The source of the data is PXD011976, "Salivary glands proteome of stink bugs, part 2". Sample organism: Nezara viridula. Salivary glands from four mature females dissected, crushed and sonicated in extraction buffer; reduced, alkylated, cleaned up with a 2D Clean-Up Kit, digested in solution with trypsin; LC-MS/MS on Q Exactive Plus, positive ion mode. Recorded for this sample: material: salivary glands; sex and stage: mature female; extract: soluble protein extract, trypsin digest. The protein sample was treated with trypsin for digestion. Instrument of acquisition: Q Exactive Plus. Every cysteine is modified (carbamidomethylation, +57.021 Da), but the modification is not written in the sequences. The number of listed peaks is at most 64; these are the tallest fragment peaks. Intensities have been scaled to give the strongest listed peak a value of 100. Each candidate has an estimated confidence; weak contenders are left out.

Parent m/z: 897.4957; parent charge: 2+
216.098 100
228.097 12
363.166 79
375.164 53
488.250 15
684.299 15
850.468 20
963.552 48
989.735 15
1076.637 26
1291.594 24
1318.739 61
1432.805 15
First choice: TNFINQLLELNSFLK
Confidence in the match: probable
Alternatives: none close
Precursor error: +2.5 ppm | Backbone bonds with an ion: 6 of 14 | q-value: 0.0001 | Protein match: CDK5RAP3-like protein (NEZAVI_LOCUS3026, A0A9P0E794) | Residues: 347-361 | Species: Nezara viridula | Precursor neutral mass: 1792.977 Da | Residues the ladder does not order: T1-N2, N5-Q6, E9-K15
Annotated peaks:
216.098 100 b2
228.097 12 unassigned
363.166 79 b3
375.164 53 unassigned
488.250 15 unassigned
684.299 15 unassigned
850.468 20 y7
963.552 48 y8
989.735 15 unassigned
1076.637 26 y9
1291.594 24 unassigned
1318.739 61 y11
1432.805 15 unassigned